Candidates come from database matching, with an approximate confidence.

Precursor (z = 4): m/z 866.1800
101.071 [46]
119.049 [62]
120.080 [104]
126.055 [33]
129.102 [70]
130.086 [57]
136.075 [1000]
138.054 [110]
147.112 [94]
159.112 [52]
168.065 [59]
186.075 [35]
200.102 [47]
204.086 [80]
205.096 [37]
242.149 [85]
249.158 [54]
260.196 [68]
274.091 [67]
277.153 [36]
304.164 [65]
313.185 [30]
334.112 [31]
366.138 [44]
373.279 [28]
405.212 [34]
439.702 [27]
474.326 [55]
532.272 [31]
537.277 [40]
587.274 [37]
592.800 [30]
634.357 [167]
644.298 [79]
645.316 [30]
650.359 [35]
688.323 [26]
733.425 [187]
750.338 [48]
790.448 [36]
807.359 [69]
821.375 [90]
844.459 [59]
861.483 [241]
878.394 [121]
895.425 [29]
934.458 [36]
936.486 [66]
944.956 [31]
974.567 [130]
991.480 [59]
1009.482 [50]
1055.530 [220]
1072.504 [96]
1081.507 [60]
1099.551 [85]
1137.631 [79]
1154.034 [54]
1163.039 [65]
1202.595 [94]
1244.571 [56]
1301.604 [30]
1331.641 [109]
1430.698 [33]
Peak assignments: y1 +K (147.112) | y2 +L (260.196) | y3 +L (373.279) | y4 +T (474.326) | y5 +C(cam) (634.357) | y6 +V (733.425) | y7 +Q (861.483) | y8 +L (974.567) | y9 +Y (1137.631) | b5 (644.298) | b6 +Y (807.359) | b7 +A (878.394) | b7++ (439.702) | b8 +L (991.480) | b16++ (895.425) | b17++ +V (944.956) | b18++ +E (1009.482) | b20++ +GS (1081.507) | b21++ +Y (1163.039) | b22++ +Y (1244.571) | y1-H2O (129.102) | y1-NH3 (130.086) | y7-NH3 (844.459) | b20-H2O++ (1072.504) | b21-H2O++ (1154.034) | int. LQ (242.149) | int. YL-CO (249.158) | int. YL (277.153) | int. ALGA (313.185) | int. YLQ (405.212) | imm(Q) (101.071) | imm(F) (120.080) | imm(Y) (136.075)
Proposed peptides:
1. (cam)-RSDEVYALGAFDGLHTVEGSYYLQVC(cam)TLLK 30%
2. RSDEVYALGAFDGLH(cam)TVEGSYYLQVC(cam)TLLK 25%
3. RSD(cam)EVYALGAFDGLHTVEGSYYLQVC(cam)TLLK 10%
4. RSDE(cam)VYALGAFDGLHTVEGSYYLQVC(cam)TLLK 10%
Same sequence; the site is what is uncertain.

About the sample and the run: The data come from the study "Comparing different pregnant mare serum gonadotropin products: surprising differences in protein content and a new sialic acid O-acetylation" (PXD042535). Species sampled: Equus caballus. Experimental condition: material: pregnant mare serum gonadotropin product; product: company A. Proteins were cut into peptides with trypsin. Instrument for these spectra: Q Exactive.